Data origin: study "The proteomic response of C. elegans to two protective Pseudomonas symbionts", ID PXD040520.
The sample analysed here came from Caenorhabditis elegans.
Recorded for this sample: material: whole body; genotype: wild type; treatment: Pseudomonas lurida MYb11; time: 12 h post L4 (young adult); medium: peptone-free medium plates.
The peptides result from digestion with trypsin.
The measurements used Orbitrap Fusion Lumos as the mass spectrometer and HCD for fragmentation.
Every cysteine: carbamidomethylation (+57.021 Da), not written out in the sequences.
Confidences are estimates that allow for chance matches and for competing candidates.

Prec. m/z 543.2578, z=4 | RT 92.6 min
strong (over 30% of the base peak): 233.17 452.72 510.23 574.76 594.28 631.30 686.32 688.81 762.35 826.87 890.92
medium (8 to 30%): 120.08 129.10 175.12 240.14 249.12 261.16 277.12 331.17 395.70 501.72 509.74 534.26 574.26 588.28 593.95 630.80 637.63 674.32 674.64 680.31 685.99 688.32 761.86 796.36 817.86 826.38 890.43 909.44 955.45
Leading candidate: IFEKEFDLEN[Deamidated]NESENRR (fairly confident); or IFEKEFDLENN[Deamidated]ESENRR (doubtful)
PTMs: deamidation on N10 | Elemental formula: C92H140N26O35 | Theoretical neutral mass: 2168.9974 Da | Mass error: +2.1 ppm | Backbone bonds with an ion: 13 of 16 | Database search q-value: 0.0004 | Observed mass: 2169.002 Da | Order not fixed by the main ion series: S13-R16
Annotation for the first candidate:
175.12	y1
331.17	y5(2+)
395.70	y6(2+)
452.72	y7(2+)
510.23	y8(2+)
574.76	y9(2+)
631.30	y10(2+)
688.81	y11(2+)
762.35	y12(2+)
826.87	y13(2+)
890.92	y14(2+)
594.28	y14(3+)
955.45	y15(2+)
686.32	y16(3+)
261.16	b2
909.44	b7
501.72	y8-NH3(2+)
817.86	y13-H2O(2+)
233.17	a2
249.12	internal-FE-CO
277.12	internal-FE
534.26	internal-FEKE
120.08	F immonium